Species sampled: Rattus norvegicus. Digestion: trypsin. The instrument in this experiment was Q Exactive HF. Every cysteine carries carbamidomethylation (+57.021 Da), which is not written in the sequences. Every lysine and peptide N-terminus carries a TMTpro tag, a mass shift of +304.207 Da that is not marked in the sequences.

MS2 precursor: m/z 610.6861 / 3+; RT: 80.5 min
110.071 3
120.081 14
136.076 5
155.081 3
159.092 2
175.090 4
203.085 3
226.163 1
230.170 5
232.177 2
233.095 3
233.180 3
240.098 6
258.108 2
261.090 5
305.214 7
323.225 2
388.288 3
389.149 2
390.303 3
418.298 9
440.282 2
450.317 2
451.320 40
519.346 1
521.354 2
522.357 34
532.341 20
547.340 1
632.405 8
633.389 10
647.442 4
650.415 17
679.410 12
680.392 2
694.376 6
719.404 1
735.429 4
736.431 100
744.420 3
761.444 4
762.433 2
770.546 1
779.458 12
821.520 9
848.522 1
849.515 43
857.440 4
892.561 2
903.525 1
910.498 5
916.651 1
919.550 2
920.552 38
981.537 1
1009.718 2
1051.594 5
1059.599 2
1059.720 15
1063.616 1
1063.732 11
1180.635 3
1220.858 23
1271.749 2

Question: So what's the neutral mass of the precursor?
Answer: (m/z − 1.00728) × 3 = 1829.036 Da.

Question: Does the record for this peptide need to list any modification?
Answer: Modifications to report: none.

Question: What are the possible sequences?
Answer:
- LNFGLAMEQAK	almost certain, 99%

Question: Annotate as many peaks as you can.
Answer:
ion	m/z
immonium F	120.08
int(AM-CO)	175.09
int(AM)	203.09
y1++	226.16
int(ME-CO)	233.10
int(EQ-H2O)	240.10
int(EQ)	258.11
int(ME)	261.09
intact tag	305.21
int(MEQ)	389.15
a1	390.30
b1	418.30
y1	451.32
y2	522.36
b2	532.34
y3-H2O	632.41
y3-NH3	633.39
y3	650.42
b3	679.41
b4-NH3	719.40
b4	736.43
y4-H2O	761.44
y4-NH3	762.43
y4	779.46
a5	821.52
b5	849.52
a6	892.56
b6-NH3	903.53
y5	910.50
b6	920.55
y6	981.54
b7	1051.59
b8	1180.64

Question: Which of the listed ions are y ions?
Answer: y1, y2, y3, y4, y5 and y6.

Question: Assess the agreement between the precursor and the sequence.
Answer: Calculated m/z 610.6862 implies an error of -0.1 ppm.

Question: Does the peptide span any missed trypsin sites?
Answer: No missed cleavages.

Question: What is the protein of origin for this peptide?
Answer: Triokinase/FMN cyclase (Tkfc, Q4KLZ6), residues 116 to 126.